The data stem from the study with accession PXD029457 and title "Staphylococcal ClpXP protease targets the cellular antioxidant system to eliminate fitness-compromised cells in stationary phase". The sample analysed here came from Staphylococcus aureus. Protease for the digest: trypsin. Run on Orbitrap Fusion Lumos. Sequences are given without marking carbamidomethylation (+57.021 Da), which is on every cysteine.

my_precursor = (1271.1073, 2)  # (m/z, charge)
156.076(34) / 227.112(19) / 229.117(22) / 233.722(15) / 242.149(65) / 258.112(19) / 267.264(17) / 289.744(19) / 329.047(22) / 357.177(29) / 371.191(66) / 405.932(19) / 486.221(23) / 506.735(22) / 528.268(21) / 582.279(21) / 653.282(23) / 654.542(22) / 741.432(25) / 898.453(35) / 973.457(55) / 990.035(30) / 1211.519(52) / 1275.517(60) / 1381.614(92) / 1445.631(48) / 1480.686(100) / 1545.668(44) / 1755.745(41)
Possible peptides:
1. IQEVEGLEVVAVNDLTDDDM(+15.99)LAH (prob. 0.90)
Mods: oxidation on M20
Elemental formula: C107H173N27O42S
Calculated monoisotopic mass: 2540.1952 Da
Mass error: +1.9 ppm
Cleavages seen: 7 of 22
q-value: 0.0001
Residues the ladder does not order: I1-Q2, V4-E8, A11-V12, N13-L21
Peak labels:
156.076(34) <y1> / 227.112(19) <y2> / 229.117(22) <n/a> / 233.722(15) <n/a> / 242.149(65) <b2> / 258.112(19) <n/a> / 267.264(17) <n/a> / 289.744(19) <n/a> / 329.047(22) <n/a> / 357.177(29) <int. QEV> / 371.191(66) <b3> / 405.932(19) <n/a> / 486.221(23) <int. QEVE> / 506.735(22) <n/a> / 528.268(21) <n/a> / 582.279(21) <b5-NH3> / 653.282(23) <n/a> / 654.542(22) <n/a> / 741.432(25) <n/a> / 898.453(35) <b8> / 973.457(55) <n/a> / 990.035(30) <n/a> / 1211.519(52) <y11-CH4SO> / 1275.517(60) <y11> / 1381.614(92) <y13-CH4SO> / 1445.631(48) <y13> / 1480.686(100) <y14-CH4SO> / 1545.668(44) <n/a> / 1755.745(41) <y16-NH3>